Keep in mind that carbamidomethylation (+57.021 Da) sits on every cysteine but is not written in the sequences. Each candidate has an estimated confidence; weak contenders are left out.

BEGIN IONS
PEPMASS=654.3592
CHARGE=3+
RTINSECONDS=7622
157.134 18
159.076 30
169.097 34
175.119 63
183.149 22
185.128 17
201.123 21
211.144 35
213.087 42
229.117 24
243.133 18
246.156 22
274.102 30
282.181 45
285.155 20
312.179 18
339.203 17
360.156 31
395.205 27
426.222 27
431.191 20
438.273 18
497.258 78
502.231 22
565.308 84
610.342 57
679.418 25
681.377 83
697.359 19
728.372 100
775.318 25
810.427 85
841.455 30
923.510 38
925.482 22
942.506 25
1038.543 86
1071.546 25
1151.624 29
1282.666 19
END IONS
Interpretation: LPALGVQMLDLEALANHR (confidence 0.99)
PTMs: none
Elemental formula: C86H145N25O25S
Mass error: -0.3 ppm
Intensity explained: 63%
Backbone bonds with an ion: 13 of 17
Taxon: Ruegeria pomeroyi
Precursor neutral mass: 1960.056 Da
Stretches of unproven order: L1-P2, L4-Q7
Fragment ions:
| m/z | ion |
|---|---|
| 157.134 | internal-AL-CO |
| 169.097 | internal-PA |
| 175.119 | y1 |
| 183.149 | a2 |
| 185.128 | internal-AL |
| 201.123 | internal-LD-CO |
| 211.144 | b2 |
| 229.117 | internal-LD |
| 243.133 | internal-LE |
| 282.181 | b3 |
| 285.155 | internal-GVQ |
| 312.179 | y2 |
| 339.203 | internal-PALG |
| 426.222 | y3 |
| 438.273 | internal-PALGV |
| 497.258 | y4 |
| 610.342 | y5 |
| 679.418 | b7 |
| 681.377 | y6 |
| 697.359 | y12-NH3(2+) |
| 810.427 | y7 |
| 923.510 | y8 |
| 1038.543 | y9 |
| 1151.624 | y10 |
| 1282.666 | y11 |
Likely interfering peptide: SADPDFAAIETLYGIGYR/3 at m/z 653.65, with b2 159.076, b3 274.102, y3 395.205, y5 565.308, y6 728.372, y7 841.455, y8 942.506, y9 1071.546

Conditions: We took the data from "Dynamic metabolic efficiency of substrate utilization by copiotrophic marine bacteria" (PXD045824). Species listed for the study: Alteromonas macleodii and Ruegeria pomeroyi DSS-3. Sample conditions: strain: DSS-3; material: cells; medium: acetate. The peptides come from proteins digested with trypsin. Measurements were performed with Orbitrap Fusion as the instrument.